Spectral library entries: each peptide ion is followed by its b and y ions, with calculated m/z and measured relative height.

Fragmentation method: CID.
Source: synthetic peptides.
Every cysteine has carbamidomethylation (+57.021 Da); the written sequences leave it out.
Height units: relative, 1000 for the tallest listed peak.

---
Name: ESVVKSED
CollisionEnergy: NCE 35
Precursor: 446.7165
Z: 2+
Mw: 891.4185
msms:
- [134.045, 88, "y1+"]
- [217.082, 42, "b2+"]
- [263.087, 63, "y2+"]
- [272.160, 11, "b5++"]
- [289.145, 10, "y5++"]
- [316.150, 34, "b3+"]
- [338.679, 82, "y6++"]
- [350.119, 100, "y3+"]
- [380.198, 80, "b7++"]
- [415.219, 80, "b4+"]
- [478.214, 1000, "y4+"]
- [543.314, 14, "b5+"]
- [577.283, 178, "y5+"]
- [630.346, 61, "b6+"]
- [676.351, 41, "y6+"]
- [759.388, 43, "b7+"]
- [763.383, 10, "y7+"]

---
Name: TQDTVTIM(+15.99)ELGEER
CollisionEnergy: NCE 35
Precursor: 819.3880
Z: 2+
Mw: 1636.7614
msms:
- [230.114, 8, "b2+"]
- [304.162, 84, "y2+"]
- [345.140, 79, "b3+"]
- [433.204, 69, "y3+"]
- [440.197, 2, "y7++"]
- [446.188, 60, "b4+"]
- [490.226, 341, "y4+"]
- [496.740, 3, "y8++"]
- [545.257, 117, "b5+"]
- [547.263, 4, "y9++"]
- [596.798, 8, "y10++"]
- [603.310, 146, "y5+"]
- [646.304, 36, "b6+"]
- [647.321, 13, "y11++"]
- [704.835, 8, "y12++"]
- [732.352, 183, "y6+"]
- [759.388, 76, "b7+"]
- [768.864, 7, "y13++"]
- [879.388, 581, "y7+"]
- [906.424, 27, "b8+"]
- [992.472, 232, "y8+"]
- [1035.466, 34, "b9+"]
- [1093.519, 1000, "y9+"]
- [1148.550, 100, "b10+"]
- [1192.588, 153, "y10+"]
- [1205.572, 41, "b11+"]
- [1293.635, 100, "y11+"]
- [1334.614, 41, "b12+"]
- [1408.662, 194, "y12+"]
- [1463.657, 29, "b13+"]
- [1536.721, 1, "y13+"]

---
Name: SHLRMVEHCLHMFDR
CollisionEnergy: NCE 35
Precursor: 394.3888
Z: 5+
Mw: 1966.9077
msms:
- [113.053, 1, "b2++"]
- [165.433, 10, "b4+++"]
- [175.119, 124, "y1+"]
- [209.113, 11, "b5+++"]
- [219.111, 25, "y3++"]
- [225.098, 115, "b2+"]
- [242.136, 26, "b6+++"]
- [247.645, 22, "b4++"]
- [273.471, 18, "y6+++"]
- [284.631, 152, "y4++"]
- [285.150, 152, "b7+++"]
- [290.146, 104, "y2+"]
- [313.166, 29, "b5++"]
- [326.814, 88, "y7+++"]
- [330.836, 200, "b8+++"]
- [338.182, 35, "b3+"]
- [353.160, 105, "y5++"]
- [362.700, 69, "b6++"]
- [372.501, 147, "y8+++"]
- [384.180, 114, "b9+++"]
- [409.703, 64, "y6++"]
- [415.515, 8, "y9+++"]
- [421.874, 16, "b10+++"]
- [427.221, 194, "b7++"]
- [437.214, 1000, "y3+"]
- [448.538, 53, "y10+++"]
- [467.561, 335, "b11+++"]
- [489.718, 328, "y7++"]
- [492.218, 29, "y11+++"]
- [495.751, 97, "b8++"]
- [511.241, 115, "b12+++"]
- [544.252, 50, "y12+++"]
- [558.247, 43, "y8++"]
- [560.264, 32, "b13+++"]
- [568.255, 109, "y4+"]
- [575.766, 89, "b9++"]
- [581.946, 11, "y13+++"]
- [598.606, 10, "b14+++"]
- [622.769, 11, "y9++"]
- [625.324, 12, "b5+"]
- [627.633, 5, "y14+++"]
- [632.308, 117, "b10++"]
- [672.303, 8, "y10++"]
- [700.837, 47, "b11++"]
- [705.314, 21, "y5+"]
- [724.392, 7, "b6+"]
- [737.823, 1, "y11++"]
- [766.358, 4, "b12++"]
- [818.398, 5, "y6+"]
- [853.435, 24, "b7+"]
- [897.405, 3, "b14++"]
- [990.494, 1, "b8+"]

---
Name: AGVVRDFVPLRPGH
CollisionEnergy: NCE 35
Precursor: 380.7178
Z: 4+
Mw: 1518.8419
msms:
- [129.066, 22, "b2+"]
- [156.077, 5, "y1+"]
- [156.089, 5, "y4+++"]
- [193.784, 1, "y5+++"]
- [213.098, 1, "y2+"]
- [226.134, 5, "y6+++"]
- [228.134, 13, "b3+"]
- [233.630, 1, "y4++"]
- [242.156, 8, "b5++"]
- [259.157, 1, "y7+++"]
- [290.172, 1, "y5++"]
- [299.669, 5, "b6++"]
- [308.180, 2, "y8+++"]
- [310.151, 6, "y3+"]
- [327.203, 2, "b4+"]
- [338.698, 191, "y6++"]
- [373.203, 21, "b7++"]
- [388.232, 8, "y7++"]
- [398.556, 39, "y10+++"]
- [404.240, 1, "b11+++"]
- [422.737, 6, "b8++"]
- [431.579, 424, "y11+++"]
- [436.591, 11, "b12+++"]
- [461.767, 5, "y8++"]
- [464.602, 717, "y12+++"]
- [471.264, 1, "b9++"]
- [483.304, 11, "b5+"]
- [483.609, 1000, "y13+++"]
- [519.280, 11, "y9++"]
- [579.336, 5, "y5+"]
- [597.331, 1, "y10++"]
- [598.331, 1, "b6+"]
- [654.383, 1, "b12++"]
- [676.389, 62, "y6+"]
- [682.893, 1, "b13++"]
- [745.399, 8, "b7+"]
- [775.457, 1, "y7+"]
- [844.468, 1, "b8+"]

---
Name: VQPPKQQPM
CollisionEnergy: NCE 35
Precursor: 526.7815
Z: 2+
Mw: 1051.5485
msms:
- [150.058, 1, "y1+"]
- [228.134, 305, "b2+"]
- [247.111, 45, "y2+"]
- [316.165, 1, "y5++"]
- [325.187, 7, "b3+"]
- [375.170, 3, "y3+"]
- [403.730, 5, "b7++"]
- [413.218, 1000, "y7++"]
- [422.240, 4, "b4+"]
- [452.256, 33, "b8++"]
- [477.247, 14, "y8++"]
- [503.228, 8, "y4+"]
- [550.335, 1, "b5+"]
- [631.323, 3, "y5+"]
- [678.393, 4, "b6+"]
- [728.376, 18, "y6+"]
- [806.452, 88, "b7+"]
- [825.429, 879, "y7+"]
- [903.505, 1, "b8+"]
- [953.487, 1, "y8+"]

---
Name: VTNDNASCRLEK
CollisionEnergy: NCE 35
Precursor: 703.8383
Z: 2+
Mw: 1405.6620
msms:
- [201.123, 25, "b2+"]
- [276.155, 63, "y2+"]
- [315.166, 32, "b3+"]
- [389.239, 75, "y3+"]
- [396.705, 15, "y6++"]
- [430.193, 254, "b4+"]
- [432.224, 17, "y7++"]
- [489.245, 577, "y8++"]
- [509.722, 53, "b9++"]
- [544.236, 52, "b5+"]
- [545.341, 164, "y4+"]
- [546.759, 123, "y9++"]
- [566.264, 26, "b10++"]
- [603.780, 1000, "y10++"]
- [615.273, 102, "b6+"]
- [630.786, 144, "b11++"]
- [654.304, 471, "y11++"]
- [705.371, 2, "y5+"]
- [792.403, 605, "y6+"]
- [862.336, 17, "b8+"]
- [863.440, 361, "y7+"]
- [977.483, 938, "y8+"]
- [1018.437, 152, "b9+"]
- [1092.510, 170, "y9+"]
- [1131.521, 262, "b10+"]
- [1206.553, 148, "y10+"]
- [1260.564, 591, "b11+"]
- [1307.601, 11, "y11+"]

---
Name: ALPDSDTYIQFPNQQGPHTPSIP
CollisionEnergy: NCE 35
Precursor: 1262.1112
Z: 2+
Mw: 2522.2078
msms:
- [397.208, 10, "b4+"]
- [413.239, 25, "y4+"]
- [484.240, 4, "b5+"]
- [514.287, 9, "y5+"]
- [588.294, 1, "y11++"]
- [599.267, 24, "b6+"]
- [651.346, 41, "y6+"]
- [700.315, 40, "b7+"]
- [710.354, 4, "y13++"]
- [748.399, 36, "y7+"]
- [774.384, 48, "y14++"]
- [805.420, 157, "y8+"]
- [830.926, 3, "y15++"]
- [863.378, 224, "b8+"]
- [912.457, 6, "y16++"]
- [933.479, 32, "y9+"]
- [976.462, 355, "b9+"]
- [1020.495, 1, "y18++"]
- [1055.995, 60, "b19++"]
- [1061.537, 43, "y10+"]
- [1104.521, 386, "b10+"]
- [1104.521, 386, "b20++"]
- [1121.524, 28, "y20++"]
- [1175.580, 59, "y11+"]
- [1251.589, 184, "b11+"]
- [1272.633, 920, "y12+"]
- [1348.642, 14, "b12+"]
- [1419.702, 1000, "y13+"]
- [1462.685, 21, "b13+"]
- [1547.760, 325, "y14+"]
- [1590.743, 51, "b14+"]
- [1660.844, 240, "y15+"]
- [1718.802, 135, "b15+"]
- [1775.823, 38, "b16+"]
- [1823.907, 84, "y16+"]
- [1872.876, 1, "b17+"]
- [1924.955, 40, "y17+"]

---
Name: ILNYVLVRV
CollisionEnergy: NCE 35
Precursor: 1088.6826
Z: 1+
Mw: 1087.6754
msms:
- [341.218, 24, "b3+"]
- [373.256, 22, "y3+"]
- [504.282, 119, "b4+"]
- [603.350, 286, "b5+"]
- [716.434, 164, "b6+"]
- [748.472, 73, "y6+"]
- [815.503, 133, "b7+"]
- [862.515, 106, "y7+"]
- [971.604, 1000, "b8+"]
- [975.599, 34, "y8+"]